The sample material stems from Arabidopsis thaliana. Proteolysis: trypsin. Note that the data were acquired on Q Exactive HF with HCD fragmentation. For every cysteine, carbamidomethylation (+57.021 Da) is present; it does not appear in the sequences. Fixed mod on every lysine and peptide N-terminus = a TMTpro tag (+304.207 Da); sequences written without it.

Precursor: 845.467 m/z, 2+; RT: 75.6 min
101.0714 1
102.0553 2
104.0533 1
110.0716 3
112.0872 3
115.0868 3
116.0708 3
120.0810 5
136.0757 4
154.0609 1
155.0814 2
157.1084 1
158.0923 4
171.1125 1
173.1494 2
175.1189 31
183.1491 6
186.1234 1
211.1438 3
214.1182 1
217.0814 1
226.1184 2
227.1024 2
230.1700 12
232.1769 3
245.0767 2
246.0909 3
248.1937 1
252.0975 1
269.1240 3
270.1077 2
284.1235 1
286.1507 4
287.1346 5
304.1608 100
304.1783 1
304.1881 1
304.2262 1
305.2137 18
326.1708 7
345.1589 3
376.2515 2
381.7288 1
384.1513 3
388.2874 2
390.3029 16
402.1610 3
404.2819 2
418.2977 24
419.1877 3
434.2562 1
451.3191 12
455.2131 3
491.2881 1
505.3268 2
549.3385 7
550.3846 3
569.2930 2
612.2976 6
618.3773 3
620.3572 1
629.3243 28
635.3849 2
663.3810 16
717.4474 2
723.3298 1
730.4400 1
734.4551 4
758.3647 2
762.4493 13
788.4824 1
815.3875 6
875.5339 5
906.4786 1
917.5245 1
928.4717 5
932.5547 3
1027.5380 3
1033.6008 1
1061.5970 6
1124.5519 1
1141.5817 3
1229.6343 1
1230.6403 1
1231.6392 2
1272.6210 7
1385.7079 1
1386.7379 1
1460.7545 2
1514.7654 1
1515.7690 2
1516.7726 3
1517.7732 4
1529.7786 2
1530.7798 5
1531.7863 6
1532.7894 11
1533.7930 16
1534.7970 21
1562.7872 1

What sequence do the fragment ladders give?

The neutral mass of the precursor (m/z 845.467, 2+) is 1688.919 Da.

The y ladder begins at 19.018 (water plus a proton) and is read from the C-terminus:
y1 175.1189: +156.1011 = R
y2 304.1608: +129.0419 = E
y3 419.1877: +115.0269 = D
y5 629.3243: +210.1366 = a gap (could be L/I + P, in either order)
y6 758.3647: +129.0404 = E
y7 815.3875: +57.0228 = G
y8 928.4717: +113.0842 = L/I
y9 1027.5380: +99.0663 = V
y10 1141.5817: +114.0437 = N
y11 1272.6210: +131.0393 = M
What remains between the final y ion and the whole peptide (MH+)? 417.31 = L/I with the terminal +304.21

b ions in order from the N-terminus, measured from a proton (1.007):
b1 418.2977: +417.2904 = L/I with the terminal +304.21
b2 549.3385: +131.0408 = M
b3 663.3810: +114.0425 = N
b4 762.4493: +99.0683 = V
b5 875.5339: +113.0846 = L/I
b6 932.5547: +57.0208 = G
b7 1061.5970: +129.0423 = E

So far the sequence reads LMNVLGE[gap 210.1366]DER, with masses in place of the unread parts. I and L are not distinguished.

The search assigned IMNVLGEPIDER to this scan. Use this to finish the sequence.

- PI: calculated 210.137, observed 210.1366
Calculated mass 1688.909 Da; observed 1688.919 Da.

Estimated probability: 99%
Fragment ions: {"175.1189": "y1", "304.1608": "y2", "419.1877": "y3", "629.3243": "y5", "758.3647": "y6", "815.3875": "y7", "928.4717": "y8", "1027.5380": "y9", "1141.5817": "y10", "1272.6210": "y11", "418.2977": "b1", "549.3385": "b2", "663.3810": "b3", "762.4493": "b4", "875.5339": "b5", "932.5547": "b6", "1061.5970": "b7", "157.1084": "y1-H2O", "158.0923": "y1-NH3", "286.1507": "y2-H2O", "287.1346": "y2-NH3", "402.1610": "y3-NH3", "612.2976": "y5-NH3", "1124.5519": "y10-NH3", "390.3029": "a1", "635.3849": "a3", "734.4551": "a4", "1033.6008": "a7", "171.1125": "internal LG", "183.1491": "internal PI-CO", "186.1234": "internal NV-CO", "211.1438": "internal PI", "214.1182": "internal NV", "217.0814": "internal DE-CO", "227.1024": "internal EP", "245.0767": "internal DE", "246.0909": "internal MN", "284.1235": "internal GEP", "326.1708": "internal PID", "345.1589": "internal MNV", "455.2131": "internal EPID", "102.0553": "imm E", "104.0533": "imm M", "112.0872": "imm R-NH3", "305.2137": "tag ion"}